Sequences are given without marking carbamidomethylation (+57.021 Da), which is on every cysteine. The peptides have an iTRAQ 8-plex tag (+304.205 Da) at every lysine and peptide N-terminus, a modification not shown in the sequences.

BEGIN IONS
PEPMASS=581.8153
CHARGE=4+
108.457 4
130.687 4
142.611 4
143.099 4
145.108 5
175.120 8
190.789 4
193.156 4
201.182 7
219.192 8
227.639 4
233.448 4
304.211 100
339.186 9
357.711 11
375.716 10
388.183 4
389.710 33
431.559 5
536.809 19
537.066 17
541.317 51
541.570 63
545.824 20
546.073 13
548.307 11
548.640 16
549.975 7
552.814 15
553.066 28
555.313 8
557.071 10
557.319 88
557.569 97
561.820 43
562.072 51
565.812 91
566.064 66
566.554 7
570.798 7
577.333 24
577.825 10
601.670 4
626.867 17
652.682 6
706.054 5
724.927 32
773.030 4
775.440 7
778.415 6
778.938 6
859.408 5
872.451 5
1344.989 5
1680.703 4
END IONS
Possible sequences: {"M[+15.9949]RS[+79.9663]TPVVGGGLFDKR": "65%", "M[+15.9949]RST[+79.9663]PVVGGGLFDKR": "30%"}
Source protein: Cation/H+ exchanger transmembrane domain-containing protein (PHATRDRAFT_50516, B7GEC5) | Position in protein: 666-680
Marked peaks for the leading candidate: 304.211 = y2(2+), 557.569 = parent-H3PO4(4+) 13C, 565.812 = b8-H3PO4(2+), 557.319 = parent-H3PO4(4+), 389.710 = b4-H3PO4(2+), 724.927 = y11(2+), 577.333 = y8(2+), 626.867 = y9(2+), 339.186 = b3-H3PO4(2+), 175.120 = y1, 775.440 = y12(2+), 778.415 = b4-H3PO4, 859.408 = b13(2+), 388.183 = b3(2+)

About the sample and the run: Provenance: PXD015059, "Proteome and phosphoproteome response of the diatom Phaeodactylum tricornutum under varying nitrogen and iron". The sample is from Phaeodactylum tricornutum. Sample details: material: cells. Protease: trypsin. Data were collected on LTQ Orbitrap Velos.